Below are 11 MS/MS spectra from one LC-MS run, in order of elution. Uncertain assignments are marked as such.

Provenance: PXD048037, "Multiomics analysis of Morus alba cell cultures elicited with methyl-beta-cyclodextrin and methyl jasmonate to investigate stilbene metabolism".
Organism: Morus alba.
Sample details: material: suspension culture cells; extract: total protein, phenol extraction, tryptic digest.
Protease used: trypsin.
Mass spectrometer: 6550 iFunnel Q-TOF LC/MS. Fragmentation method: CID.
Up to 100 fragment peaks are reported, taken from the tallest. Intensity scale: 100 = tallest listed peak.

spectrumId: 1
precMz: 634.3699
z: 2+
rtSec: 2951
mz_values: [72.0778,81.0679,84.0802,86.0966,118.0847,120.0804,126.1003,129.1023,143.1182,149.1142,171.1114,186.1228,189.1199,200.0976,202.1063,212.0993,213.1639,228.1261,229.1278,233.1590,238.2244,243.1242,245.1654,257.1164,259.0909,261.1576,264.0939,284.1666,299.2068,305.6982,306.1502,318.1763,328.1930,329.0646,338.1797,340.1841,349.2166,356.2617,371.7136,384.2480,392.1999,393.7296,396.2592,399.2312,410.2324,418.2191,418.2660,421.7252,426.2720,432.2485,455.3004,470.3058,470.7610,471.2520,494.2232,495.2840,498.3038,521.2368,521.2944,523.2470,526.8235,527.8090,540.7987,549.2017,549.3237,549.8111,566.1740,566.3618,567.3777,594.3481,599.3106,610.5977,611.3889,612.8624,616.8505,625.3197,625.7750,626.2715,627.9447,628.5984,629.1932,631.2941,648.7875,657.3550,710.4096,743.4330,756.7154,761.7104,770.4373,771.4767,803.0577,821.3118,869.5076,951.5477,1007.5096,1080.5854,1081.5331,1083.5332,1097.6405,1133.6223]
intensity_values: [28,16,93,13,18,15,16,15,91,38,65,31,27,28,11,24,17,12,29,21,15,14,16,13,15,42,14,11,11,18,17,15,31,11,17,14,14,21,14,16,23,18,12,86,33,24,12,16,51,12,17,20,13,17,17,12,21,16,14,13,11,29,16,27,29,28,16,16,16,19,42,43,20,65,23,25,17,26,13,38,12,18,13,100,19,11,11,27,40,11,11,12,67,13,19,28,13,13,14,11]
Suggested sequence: AVGK(carb)VLPELNGK
Certainty: tentative, 40%
What each peak is:
ion	m/z
y_3 +NGK	318.18
y_6 +PEL	657.36
y_7 +L	770.44
y_8 +V	869.51
y_10 +GK(carb)	1097.64
y_10^2+	549.32
b_2 +AV	171.11
b_4 +GK(carb)	399.23
b_5 +V	498.30
b_6 +L	611.39
y_1-H2O	129.10
y_2-H2O	186.12
y_10-NH3	1080.59
y_10-NH3^2+	540.80
b_8-H2O^2+	410.23
a_2	143.12
a_5	470.31
internal LPE	340.18
immonium V	72.08
immonium K-NH3	84.08
immonium L/I	86.10

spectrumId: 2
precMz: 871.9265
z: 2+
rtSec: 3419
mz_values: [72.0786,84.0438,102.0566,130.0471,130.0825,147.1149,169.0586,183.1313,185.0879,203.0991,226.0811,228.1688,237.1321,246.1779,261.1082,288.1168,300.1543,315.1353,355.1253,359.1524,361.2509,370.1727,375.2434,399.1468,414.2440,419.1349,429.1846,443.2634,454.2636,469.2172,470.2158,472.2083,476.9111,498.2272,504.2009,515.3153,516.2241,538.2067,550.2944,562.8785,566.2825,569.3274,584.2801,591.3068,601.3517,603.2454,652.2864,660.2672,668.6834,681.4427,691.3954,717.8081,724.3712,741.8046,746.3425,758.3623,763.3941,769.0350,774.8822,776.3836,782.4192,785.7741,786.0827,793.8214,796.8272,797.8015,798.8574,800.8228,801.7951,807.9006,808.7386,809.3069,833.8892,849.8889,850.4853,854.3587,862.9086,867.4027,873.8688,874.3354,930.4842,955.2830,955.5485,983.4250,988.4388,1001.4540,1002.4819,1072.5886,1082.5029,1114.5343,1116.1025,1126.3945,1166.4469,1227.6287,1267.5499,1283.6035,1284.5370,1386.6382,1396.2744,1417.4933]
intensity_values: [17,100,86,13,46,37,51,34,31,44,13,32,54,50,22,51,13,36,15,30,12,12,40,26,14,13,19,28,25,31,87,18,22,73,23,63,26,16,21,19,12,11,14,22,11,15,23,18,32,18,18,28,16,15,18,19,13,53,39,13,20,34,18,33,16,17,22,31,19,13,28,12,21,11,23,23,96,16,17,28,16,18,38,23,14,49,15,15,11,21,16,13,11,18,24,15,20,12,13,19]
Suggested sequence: EGETVLLPEYGGTEVK + a sodium ion in place of a proton (+21.982 Da) (site open)
Certainty: tentative, 40%
What each peak is:
ion	m/z
y_1 +K	147.11
y_2 +V	246.18
y_9	1001.45
y_10 +L	1114.53
y_11 +L	1227.63
b_5	516.22
y_2-H2O	228.17
y_9-H2O	983.43
b_2-H2O	169.06
b_4-H2O	399.15
b_5-H2O	498.23
a_1	102.06
a_3	288.12
p-H2O^2+	862.91
immonium V	72.08
immonium E-H2O	84.04

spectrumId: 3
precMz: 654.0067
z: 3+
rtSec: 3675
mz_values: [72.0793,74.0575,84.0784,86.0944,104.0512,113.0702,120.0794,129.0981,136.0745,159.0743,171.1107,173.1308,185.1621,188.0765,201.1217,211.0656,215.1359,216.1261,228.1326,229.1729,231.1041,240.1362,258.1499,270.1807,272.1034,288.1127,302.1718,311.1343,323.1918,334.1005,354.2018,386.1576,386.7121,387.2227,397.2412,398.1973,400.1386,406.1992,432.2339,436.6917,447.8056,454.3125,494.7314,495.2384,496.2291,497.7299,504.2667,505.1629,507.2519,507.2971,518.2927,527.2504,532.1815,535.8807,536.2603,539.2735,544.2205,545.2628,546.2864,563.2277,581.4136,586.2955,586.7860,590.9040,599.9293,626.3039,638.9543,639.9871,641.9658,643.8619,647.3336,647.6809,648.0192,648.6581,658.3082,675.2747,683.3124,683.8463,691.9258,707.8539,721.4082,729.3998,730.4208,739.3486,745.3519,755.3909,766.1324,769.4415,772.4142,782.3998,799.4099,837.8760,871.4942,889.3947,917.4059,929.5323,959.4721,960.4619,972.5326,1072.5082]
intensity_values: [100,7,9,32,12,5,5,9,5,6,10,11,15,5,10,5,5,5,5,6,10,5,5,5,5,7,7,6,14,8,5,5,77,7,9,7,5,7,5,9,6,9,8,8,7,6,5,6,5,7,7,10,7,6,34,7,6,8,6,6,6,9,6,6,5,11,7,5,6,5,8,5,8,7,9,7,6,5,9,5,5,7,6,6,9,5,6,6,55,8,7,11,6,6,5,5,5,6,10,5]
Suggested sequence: ASMDNGVLTVTVPK(carb)EEVK
Certainty: speculative, 20%
Other possibilities: ASMDNGVLTVTVPKEEVK(carb) - speculative, 15%
What each peak is under the best match:
ion	m/z
y_4	504.27
y_6 +PK(carb)	772.41
y_6^2+	386.71
y_7 +V	871.49
y_8 +T	972.53
y_13^2+	721.41
b_2 +AS	159.07
b_7	675.27
b_9 +LT	889.39
y_6-NH3	755.39
y_14-H2O^2+	769.44
b_3-H2O	272.10
b_11-NH3	1072.51
internal GVL	270.18
internal TVT	302.17
internal VTVP	397.24
immonium V	72.08
immonium L/I	86.09
immonium M	104.05

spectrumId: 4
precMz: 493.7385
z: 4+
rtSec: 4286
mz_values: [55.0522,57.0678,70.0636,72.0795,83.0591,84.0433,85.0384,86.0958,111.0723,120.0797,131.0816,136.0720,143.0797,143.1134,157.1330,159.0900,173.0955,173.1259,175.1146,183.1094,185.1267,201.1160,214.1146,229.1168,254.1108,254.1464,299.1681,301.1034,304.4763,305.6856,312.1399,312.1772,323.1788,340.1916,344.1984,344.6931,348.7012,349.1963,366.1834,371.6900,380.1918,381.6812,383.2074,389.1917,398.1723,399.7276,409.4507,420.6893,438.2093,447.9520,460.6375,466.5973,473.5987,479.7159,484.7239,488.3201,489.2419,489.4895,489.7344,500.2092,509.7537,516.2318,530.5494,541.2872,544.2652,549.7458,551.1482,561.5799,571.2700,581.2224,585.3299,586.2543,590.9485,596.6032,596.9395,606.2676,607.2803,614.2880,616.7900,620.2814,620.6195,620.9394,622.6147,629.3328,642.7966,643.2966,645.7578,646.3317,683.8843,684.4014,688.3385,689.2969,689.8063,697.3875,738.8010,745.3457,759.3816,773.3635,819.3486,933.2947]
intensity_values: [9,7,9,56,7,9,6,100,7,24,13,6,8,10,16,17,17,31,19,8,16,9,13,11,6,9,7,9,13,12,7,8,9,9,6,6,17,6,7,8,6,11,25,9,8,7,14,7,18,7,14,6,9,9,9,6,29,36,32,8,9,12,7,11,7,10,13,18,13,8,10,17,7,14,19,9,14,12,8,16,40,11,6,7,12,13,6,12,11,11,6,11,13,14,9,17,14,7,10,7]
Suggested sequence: LASLAEVYVNDAFGTAHR + a calcium ion in place of two protons (+37.947 Da) (site open)
Certainty: tentative, 40%
What each peak is:
ion	m/z
y_2 +HR	312.18
y_3 +A	383.21
y_5 +GT	541.29
y_7 +AF	759.38
y_7^2+	380.19
y_16^3+	596.60
y_17^3+ +A	620.28
b_2 +LA	185.13
b_6	585.33
b_7 +V	684.40
y_3-NH3	366.18
y_7-NH3^2+	371.69
b_3-H2O	254.15
a_2	157.13
p-H2O^4+	489.24
p-NH3^4+	489.49
immonium V	72.08
immonium E-H2O	84.04
immonium L/I	86.10
immonium F	120.08
y_16^3+ 13C	596.94

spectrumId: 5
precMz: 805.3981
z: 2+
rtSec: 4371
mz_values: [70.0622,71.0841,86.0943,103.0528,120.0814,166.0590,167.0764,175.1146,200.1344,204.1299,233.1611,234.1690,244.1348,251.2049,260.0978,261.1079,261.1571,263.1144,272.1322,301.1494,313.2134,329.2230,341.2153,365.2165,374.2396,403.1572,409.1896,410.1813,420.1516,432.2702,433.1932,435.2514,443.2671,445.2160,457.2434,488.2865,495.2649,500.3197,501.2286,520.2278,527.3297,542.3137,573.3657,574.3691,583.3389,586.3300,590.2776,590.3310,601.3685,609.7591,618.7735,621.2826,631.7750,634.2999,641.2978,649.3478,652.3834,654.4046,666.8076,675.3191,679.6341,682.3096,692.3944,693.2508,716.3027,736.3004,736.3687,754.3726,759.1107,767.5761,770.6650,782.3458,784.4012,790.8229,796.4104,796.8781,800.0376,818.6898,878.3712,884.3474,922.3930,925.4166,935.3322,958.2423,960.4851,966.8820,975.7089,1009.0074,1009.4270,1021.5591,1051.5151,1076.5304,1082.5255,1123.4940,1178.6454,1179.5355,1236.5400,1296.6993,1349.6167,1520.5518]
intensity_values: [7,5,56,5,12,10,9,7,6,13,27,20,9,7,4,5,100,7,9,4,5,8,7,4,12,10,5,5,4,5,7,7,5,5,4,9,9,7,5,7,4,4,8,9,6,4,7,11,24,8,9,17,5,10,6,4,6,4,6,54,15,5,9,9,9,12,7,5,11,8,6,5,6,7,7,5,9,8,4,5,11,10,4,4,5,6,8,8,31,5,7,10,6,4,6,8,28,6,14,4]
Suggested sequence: LFIGGISWDTTEDR
Certainty: good, 85%
Elemental formula: C72H108N18O24 | Mass error: +2.0 ppm | Backbone bonds with an ion: 9 of 13 | Order not shown by the fragments: L1-F2, T11-R14
What each peak is:
ion	m/z
y_4	520.23
y_5 +T	621.28
y_6 +D	736.30
y_7 +W	922.39
y_8 +S	1009.43
y_10 +GI	1179.54
y_10^2+	590.28
y_11 +G	1236.54
y_11^2+	618.77
y_12 +I	1349.62
y_12^2+	675.32
b_2 +LF	261.16
b_3 +I	374.24
b_5 +GG	488.29
b_6 +I	601.37
y_2-H2O	272.13
y_12-NH3^2+	666.81
a_2	233.16
p-NH3^2+	796.88
internal IGGI	341.22
internal WDT	403.16
immonium L/I	86.09
immonium F	120.08

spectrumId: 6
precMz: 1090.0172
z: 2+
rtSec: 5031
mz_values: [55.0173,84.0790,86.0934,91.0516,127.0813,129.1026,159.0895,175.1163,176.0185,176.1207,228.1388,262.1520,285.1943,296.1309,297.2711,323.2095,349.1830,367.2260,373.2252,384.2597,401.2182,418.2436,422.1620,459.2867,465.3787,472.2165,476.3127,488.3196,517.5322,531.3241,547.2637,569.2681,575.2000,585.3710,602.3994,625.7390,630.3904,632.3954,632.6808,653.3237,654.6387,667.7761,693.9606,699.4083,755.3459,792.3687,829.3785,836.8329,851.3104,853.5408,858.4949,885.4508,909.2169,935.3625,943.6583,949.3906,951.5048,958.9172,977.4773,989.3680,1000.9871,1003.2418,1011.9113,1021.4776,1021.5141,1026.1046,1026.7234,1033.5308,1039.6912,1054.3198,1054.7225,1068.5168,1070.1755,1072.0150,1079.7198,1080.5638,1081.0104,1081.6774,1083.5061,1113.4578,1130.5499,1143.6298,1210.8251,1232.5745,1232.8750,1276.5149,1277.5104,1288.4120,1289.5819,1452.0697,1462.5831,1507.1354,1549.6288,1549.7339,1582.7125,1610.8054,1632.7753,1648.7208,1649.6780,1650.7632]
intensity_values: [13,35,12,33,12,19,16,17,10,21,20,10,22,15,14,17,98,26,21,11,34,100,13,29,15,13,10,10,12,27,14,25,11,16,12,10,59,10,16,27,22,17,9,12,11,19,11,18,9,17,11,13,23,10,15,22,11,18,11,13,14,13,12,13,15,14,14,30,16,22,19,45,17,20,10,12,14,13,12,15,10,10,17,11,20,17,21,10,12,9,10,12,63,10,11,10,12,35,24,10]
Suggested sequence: FVK(carb)LVSWYDNEWGYSSR
Certainty: fair, 75%
Other possibilities: (carb)-FVKLVSWYDNEWGYSSR - speculative, 15%
What each peak is under the best match:
ion	m/z
y_1 +R	175.12
y_2 +S	262.15
y_3 +S	349.18
y_5 +GY	569.27
y_6 +W	755.35
y_9 +DNE	1113.46
y_10 +Y	1276.51
y_11 +W	1462.58
y_12 +S	1549.63
y_13 +V	1648.72
b_3 +FVK(carb)	418.24
b_4 +L	531.32
b_5 +V	630.39
b_3-NH3	401.22
b_6-H2O	699.41
b_13-NH3	1650.76
a_5	602.40
p-H2O^2+	1081.01
internal VK(carb)L	384.26
immonium L/I	86.09
immonium W	159.09
y_10 13C	1277.51

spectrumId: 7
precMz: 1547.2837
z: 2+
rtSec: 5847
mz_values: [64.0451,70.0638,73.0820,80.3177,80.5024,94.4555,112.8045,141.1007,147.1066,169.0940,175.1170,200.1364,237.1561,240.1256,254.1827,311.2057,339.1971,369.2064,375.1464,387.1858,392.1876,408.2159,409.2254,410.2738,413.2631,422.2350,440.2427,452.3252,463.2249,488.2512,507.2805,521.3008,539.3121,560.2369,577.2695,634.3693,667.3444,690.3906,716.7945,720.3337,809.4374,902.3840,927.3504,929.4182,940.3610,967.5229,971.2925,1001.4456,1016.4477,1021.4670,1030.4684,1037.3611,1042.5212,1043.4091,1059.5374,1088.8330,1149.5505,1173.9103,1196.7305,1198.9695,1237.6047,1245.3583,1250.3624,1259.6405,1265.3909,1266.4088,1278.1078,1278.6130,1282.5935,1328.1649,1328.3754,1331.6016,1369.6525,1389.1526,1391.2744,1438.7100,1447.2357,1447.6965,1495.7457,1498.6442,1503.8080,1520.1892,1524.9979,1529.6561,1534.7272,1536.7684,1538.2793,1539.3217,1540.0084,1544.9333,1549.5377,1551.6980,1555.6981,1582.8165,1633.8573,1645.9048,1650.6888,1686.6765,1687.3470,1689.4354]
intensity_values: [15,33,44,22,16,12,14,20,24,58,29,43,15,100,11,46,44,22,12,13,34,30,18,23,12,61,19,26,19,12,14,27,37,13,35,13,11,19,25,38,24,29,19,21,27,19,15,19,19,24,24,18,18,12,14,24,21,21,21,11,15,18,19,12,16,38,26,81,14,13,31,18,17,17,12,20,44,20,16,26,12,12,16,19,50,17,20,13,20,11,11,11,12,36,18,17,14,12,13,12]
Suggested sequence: TVPAAVPAIVFLSGGQSEEEATLNLNAMNK and a sodium ion in place of a proton (+21.982 Da), position not fixed by the fragments
Certainty: tentative, 40%
What each peak is:
ion	m/z
y_3 +MNK	392.19
y_4 +A	463.22
y_5 +N	577.27
y_12	1369.65
y_13 +E	1498.64
y_24^2+	1278.11
y_28^2+	1447.24
b_4	369.21
b_5 +A	440.24
b_6 +V	539.31
y_5-NH3	560.24
y_28-NH3^2+	1438.71
b_5-H2O	422.24
b_6-H2O	521.30
p-H2O^2+	1538.28
immonium P	70.06

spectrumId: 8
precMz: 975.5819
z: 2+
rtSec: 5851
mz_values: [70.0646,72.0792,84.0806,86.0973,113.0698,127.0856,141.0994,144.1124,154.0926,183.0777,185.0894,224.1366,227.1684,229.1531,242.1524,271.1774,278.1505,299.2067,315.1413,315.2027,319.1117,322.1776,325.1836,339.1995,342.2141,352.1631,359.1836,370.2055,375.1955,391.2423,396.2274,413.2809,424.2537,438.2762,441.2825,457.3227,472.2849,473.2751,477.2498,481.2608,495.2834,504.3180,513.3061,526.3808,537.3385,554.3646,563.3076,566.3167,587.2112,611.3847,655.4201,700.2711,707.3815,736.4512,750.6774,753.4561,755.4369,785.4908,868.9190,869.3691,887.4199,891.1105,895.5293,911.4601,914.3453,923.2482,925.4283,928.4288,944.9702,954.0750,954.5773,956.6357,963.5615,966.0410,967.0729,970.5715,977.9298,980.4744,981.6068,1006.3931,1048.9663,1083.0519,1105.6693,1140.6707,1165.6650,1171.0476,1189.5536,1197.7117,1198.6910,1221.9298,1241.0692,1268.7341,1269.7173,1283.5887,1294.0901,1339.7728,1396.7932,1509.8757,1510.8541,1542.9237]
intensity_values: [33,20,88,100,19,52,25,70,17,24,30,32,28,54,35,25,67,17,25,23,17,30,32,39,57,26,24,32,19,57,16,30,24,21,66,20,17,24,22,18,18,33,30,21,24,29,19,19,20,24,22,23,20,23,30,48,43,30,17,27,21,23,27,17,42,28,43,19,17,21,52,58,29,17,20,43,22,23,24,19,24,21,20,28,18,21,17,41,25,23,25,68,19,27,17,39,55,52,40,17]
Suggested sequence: K(carb)VAVLGAAGGIGQPLALLMK
Certainty: good, 85%
Elemental formula: C88H156N24O23S | Mass error: -0.2 ppm | Backbone bonds with an ion: 13 of 19 | From protein: Malate dehydrogenase (L484_018688, W9S9W9) | Order not shown by the fragments: K1-V2, G10-I11, G12-Q13, P14-A16, M19-K20
What each peak is:
ion	m/z
y_2 +MK	278.15
y_3 +L	391.24
y_4 +L	504.32
y_7 +PLA	785.49
y_9 +GQ	970.57
y_11 +GI	1140.67
y_12 +G	1197.71
y_13 +A	1268.73
y_14 +A	1339.77
y_15 +G	1396.79
y_16 +L	1509.88
y_16^2+	755.44
b_2 +K(carb)V	271.18
b_3 +A	342.21
b_4 +V	441.28
b_5 +L	554.36
b_6 +G	611.38
b_8 +AA	753.46
b_13	1165.67
b_3-NH3	325.18
b_4-NH3	424.25
b_5-NH3	537.34
b_11-NH3	963.56
a_1	144.11
p-NH3^2+	967.07
internal QPL	339.20
immonium P	70.06
immonium V	72.08
immonium K-NH3	84.08
immonium L/I	86.10

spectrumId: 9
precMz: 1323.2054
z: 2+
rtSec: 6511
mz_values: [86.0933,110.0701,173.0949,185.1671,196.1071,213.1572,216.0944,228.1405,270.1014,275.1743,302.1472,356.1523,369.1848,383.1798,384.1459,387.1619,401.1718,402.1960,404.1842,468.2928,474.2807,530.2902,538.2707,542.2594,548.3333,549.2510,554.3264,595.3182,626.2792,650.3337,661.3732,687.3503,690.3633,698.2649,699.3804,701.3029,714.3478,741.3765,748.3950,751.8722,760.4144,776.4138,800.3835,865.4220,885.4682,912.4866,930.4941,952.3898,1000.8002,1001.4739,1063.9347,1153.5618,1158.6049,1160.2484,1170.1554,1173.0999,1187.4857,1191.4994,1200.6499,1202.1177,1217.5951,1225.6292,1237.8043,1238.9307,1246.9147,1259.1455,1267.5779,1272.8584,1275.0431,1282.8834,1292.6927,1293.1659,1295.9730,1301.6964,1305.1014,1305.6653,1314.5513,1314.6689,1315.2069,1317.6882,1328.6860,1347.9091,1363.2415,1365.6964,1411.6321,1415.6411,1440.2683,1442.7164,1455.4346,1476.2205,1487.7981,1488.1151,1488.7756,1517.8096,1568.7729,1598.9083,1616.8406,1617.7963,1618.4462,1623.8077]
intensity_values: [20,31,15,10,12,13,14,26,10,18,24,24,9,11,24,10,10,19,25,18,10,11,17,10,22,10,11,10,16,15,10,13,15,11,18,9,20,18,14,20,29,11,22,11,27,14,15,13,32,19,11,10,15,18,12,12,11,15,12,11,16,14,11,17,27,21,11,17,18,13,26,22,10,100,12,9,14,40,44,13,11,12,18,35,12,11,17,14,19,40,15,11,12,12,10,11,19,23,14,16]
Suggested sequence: VINDK(carb)FGIVEGLMTTVHSITATQK
Certainty: speculative, 35%
What each peak is:
ion	m/z
y_2 +QK	275.17
y_8	885.47
y_12	1317.69
y_14 +GL	1487.80
y_15 +E	1616.84
b_2 +VI	213.16
b_8	930.49
b_10 +VE	1158.60
y_5-H2O	530.29
y_12-H2O^2+	650.33
b_5-H2O	595.32
b_7-NH3	800.38
b_8-H2O	912.49
b_13-NH3	1442.72
a_2	185.17
p-NH3^2+	1314.67
immonium H	110.07

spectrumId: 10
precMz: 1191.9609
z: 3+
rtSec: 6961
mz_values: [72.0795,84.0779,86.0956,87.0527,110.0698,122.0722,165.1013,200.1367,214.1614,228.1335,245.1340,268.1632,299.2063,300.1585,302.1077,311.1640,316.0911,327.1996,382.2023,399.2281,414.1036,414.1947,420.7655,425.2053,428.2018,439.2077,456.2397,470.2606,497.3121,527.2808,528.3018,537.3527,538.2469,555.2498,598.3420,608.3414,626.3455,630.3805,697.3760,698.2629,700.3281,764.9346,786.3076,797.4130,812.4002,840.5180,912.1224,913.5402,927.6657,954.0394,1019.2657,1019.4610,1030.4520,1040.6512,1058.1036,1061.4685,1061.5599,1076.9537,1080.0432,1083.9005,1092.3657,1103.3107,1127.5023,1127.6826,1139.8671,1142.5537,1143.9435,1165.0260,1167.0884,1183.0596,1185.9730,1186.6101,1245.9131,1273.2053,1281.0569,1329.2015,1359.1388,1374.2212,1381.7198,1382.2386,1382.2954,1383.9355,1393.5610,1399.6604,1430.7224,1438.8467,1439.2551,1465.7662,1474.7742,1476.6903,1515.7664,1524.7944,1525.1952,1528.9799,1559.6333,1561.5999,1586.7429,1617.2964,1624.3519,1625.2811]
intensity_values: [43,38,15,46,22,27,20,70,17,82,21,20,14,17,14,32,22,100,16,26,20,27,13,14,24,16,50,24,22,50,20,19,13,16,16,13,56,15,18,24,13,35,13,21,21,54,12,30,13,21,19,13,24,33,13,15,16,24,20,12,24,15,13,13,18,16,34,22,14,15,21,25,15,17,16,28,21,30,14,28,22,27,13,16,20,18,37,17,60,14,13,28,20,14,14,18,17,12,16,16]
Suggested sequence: NLVEAVADNCPDAFIHIISNPVNSTVPIAAEVLK
Certainty: good, 90%
Elemental formula: C159H257N41O50S | Mass error: +1.7 ppm | Backbone bonds with an ion: 14 of 33 | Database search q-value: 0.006 | From protein: Malate dehydrogenase (L484_015952, W9QNR6) | Order not shown by the fragments: N1-L2, N9-C10, P11-F14, I15-V22, T25-V26, P27-I28, A29-K34
What each peak is:
ion	m/z
y_6	630.38
y_8 +PI	840.52
y_8^2+	420.77
y_10 +TV	1040.65
y_11 +S	1127.68
y_20^2+	1058.10
y_24^2+	1273.21
y_26^2+ +NC	1381.72
y_27^2+ +D	1439.26
y_28^2+ +A	1474.77
y_31^2+ +EAV	1624.35
b_2 +NL	228.13
b_3 +V	327.20
b_4 +E	456.24
b_5 +A	527.28
b_6 +V	626.35
b_7 +A	697.38
b_8 +D	812.40
b_22^2+	1167.09
y_27-NH3^2+	1430.72
y_28-H2O^2+	1465.77
y_29-NH3^2+	1515.77
b_6-H2O	608.34
b_26-NH3^2+	1359.14
a_2	200.14
a_3	299.21
p-H2O^3+	1185.97
immonium V	72.08
immonium L/I	86.10
immonium H	110.07

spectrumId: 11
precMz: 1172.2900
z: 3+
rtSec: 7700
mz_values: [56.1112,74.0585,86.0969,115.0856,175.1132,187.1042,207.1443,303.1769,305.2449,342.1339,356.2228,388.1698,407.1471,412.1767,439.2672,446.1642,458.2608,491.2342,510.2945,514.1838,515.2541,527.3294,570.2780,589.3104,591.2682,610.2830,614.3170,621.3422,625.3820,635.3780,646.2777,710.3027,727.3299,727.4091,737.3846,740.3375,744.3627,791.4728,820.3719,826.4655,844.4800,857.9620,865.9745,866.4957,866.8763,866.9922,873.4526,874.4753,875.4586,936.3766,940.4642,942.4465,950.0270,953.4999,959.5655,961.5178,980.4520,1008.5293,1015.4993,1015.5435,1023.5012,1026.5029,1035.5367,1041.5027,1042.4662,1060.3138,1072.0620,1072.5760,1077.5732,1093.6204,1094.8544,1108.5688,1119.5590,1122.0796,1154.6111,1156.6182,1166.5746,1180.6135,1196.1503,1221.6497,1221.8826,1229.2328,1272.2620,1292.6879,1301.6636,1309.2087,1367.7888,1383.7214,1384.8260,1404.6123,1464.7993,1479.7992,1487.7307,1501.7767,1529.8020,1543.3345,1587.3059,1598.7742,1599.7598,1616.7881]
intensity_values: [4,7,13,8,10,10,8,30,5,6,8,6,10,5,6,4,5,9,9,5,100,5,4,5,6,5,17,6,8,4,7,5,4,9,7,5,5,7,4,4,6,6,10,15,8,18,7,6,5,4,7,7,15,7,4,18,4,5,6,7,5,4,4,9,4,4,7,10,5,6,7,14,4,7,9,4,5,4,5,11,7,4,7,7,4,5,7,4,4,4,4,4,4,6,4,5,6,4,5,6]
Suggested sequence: VDTNSNLLTTITVDEPAPGLK(carb)AIFSFIVPDQR
Certainty: speculative, 35%
What each peak is:
ion	m/z
y_2 +QR	303.18
y_4 +PD	515.25
y_5 +V	614.32
y_6 +I	727.41
y_7 +F	874.48
y_8 +S	961.52
y_9 +F	1108.57
y_10 +I	1221.65
y_11 +A	1292.69
y_15^2+	865.97
y_17^2+ +PA	950.03
y_19^2+ +DE	1072.06
y_28^2+	1543.33
b_7	744.36
b_14	1487.73
b_15 +E	1616.79
b_4-H2O	412.18
b_7-NH3	727.33
b_9-H2O	940.46
b_10-H2O	1041.50
b_11-H2O	1154.61
b_15-H2O	1598.77
b_15-NH3	1599.76
a_2	187.10
internal PGLK(carb)	439.27
immonium T	74.06
immonium L/I	86.10